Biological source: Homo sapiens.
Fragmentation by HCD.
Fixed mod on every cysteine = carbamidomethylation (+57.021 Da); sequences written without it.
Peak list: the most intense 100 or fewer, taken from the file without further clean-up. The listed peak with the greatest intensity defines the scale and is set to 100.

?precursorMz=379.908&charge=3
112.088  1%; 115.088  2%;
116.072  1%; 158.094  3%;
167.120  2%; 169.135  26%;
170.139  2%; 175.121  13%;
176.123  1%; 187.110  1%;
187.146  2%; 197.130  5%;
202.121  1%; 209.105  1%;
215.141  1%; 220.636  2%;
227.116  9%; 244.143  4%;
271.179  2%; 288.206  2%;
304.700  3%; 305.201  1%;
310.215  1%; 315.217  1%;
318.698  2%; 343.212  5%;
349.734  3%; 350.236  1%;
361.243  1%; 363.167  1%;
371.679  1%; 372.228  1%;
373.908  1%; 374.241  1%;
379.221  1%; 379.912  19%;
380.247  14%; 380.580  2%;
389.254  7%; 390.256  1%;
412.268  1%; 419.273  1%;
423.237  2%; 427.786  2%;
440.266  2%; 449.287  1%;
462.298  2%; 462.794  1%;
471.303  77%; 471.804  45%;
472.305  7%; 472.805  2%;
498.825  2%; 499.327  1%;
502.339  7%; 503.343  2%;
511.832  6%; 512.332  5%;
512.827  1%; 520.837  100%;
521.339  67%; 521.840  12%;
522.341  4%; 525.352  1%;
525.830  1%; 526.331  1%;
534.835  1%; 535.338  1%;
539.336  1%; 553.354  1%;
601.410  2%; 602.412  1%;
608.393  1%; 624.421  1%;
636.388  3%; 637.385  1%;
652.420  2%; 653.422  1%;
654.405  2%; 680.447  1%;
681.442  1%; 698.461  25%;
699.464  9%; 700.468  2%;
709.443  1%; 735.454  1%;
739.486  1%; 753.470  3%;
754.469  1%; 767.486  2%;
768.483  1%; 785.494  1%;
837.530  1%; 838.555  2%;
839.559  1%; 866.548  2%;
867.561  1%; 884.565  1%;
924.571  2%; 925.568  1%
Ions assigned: 520.837 [y9++] | 471.303 [y8++] | 521.339 [y9++ iso1] | 471.804 [y8++ iso1] | 169.135 [a2+] | 698.461 [y6+] | 379.912 [precursor+++] | 380.247 [precursor+++ iso1] | 175.121 [y1+] | 521.840 [y9++ iso2] | 699.464 [y6+ iso1] | 502.339 [y4+] | 389.254 [y3+] | 472.305 [y8++ iso2] | 511.832 [y9-H2O++] | 197.130 [b2+] | 512.332 [y9-H2O++ iso1] | 343.212 [internal VSR] | 244.143 [internal SR] | 522.341 [y9++ iso3] | 349.734 [y6++] | 636.388 [b6+] | 158.094 [y1-NH3+] | 271.179 [y2-NH3+] | 288.206 [y2+] | 924.571 [y8-NH3+] | 503.343 [y4+ iso1] | 170.139 [a2+ iso1] | 380.580 [precursor+++ iso2] | 601.410 [y5+] | 220.636 [b4++] | 318.698 [b6++] | 700.468 [y6+ iso2] | 440.266 [b4+] | 462.298 [y8-H2O++] | 472.805 [y8++ iso3] | 423.237 [b4-NH3+] | 427.786 [y7++] | 187.146 [internal LT-CO] | 462.794 [y8-NH3++] | 112.088 [R-NH3 immonium] | 419.273 [y7-NH3++] | 350.236 [y6++ iso1] | 412.268 [a4+] | 390.256 [y3+ iso1] | 372.228 [y3-NH3+] | 215.141 [internal LT] | 681.442 [y6-NH3+] | 374.241 [precursor-H2O+++ iso1] | 608.393 [a6+] | 602.412 [y5+ iso1] | 373.908 [precursor-H2O+++] | 680.447 [y6-H2O+] | 925.568 [y8-NH3+ iso1] | 176.123 [y1+ iso1] | 310.215 [internal PVL] | 187.110 [internal VS]
What it could be:
  PVSRPVLTLR (prob. 99%)
Calculated mass: 1136.7030 Da
Matched intensity: 89%
Measured neutral mass: 1136.702 Da
Residues whose order the peaks leave open: none